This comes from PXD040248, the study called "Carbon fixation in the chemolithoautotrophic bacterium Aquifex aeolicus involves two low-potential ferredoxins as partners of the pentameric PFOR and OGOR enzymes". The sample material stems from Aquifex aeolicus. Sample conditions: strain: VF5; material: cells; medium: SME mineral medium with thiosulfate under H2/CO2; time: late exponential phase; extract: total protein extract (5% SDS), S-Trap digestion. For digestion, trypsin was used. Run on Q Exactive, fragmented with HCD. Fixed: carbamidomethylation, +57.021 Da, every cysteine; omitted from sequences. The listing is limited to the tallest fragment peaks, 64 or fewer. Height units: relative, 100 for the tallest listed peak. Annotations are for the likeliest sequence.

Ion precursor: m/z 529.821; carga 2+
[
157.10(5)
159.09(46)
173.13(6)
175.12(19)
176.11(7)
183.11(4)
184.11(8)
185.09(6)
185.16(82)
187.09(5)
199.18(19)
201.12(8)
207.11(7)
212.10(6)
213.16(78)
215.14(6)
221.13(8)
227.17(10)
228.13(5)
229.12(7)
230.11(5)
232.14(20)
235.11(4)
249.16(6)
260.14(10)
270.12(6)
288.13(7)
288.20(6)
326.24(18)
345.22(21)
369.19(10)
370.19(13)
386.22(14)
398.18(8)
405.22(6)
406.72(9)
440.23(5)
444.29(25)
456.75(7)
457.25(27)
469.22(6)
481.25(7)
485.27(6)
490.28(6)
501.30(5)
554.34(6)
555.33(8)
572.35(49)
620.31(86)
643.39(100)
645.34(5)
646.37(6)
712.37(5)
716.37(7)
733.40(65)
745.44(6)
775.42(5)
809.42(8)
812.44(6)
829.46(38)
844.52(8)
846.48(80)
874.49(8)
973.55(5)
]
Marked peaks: y1 = 175.12; PN-CO internal = 184.11; a2 = 185.16; IL-CO internal = 199.18; YA-CO internal = 207.11; PN internal = 212.10; b2 = 213.16; IL internal = 227.17; YA internal = 235.11; b3 = 326.24; y3-NH3 = 369.19; y3 = 386.22; y4-NH3 = 440.23; y4 = 457.25; y5 = 620.31; y6-NH3 = 716.37; y6 = 733.40; y7-NH3 = 829.46; y7 = 846.48
Likeliest peptide: LVILYAPNR
Assignment confidence: confident
Other candidates: none in contention
Modifications: none
Calculated monoisotopic mass: 1057.6284 Da
Explained intensity: 53%
Bonds covered: 6 of 8
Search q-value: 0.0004
Source protein: Uncharacterized protein (aq_492, O66782)
Position in protein: 235-243
Species: Aquifex aeolicus
Measured neutral mass: 1057.627 Da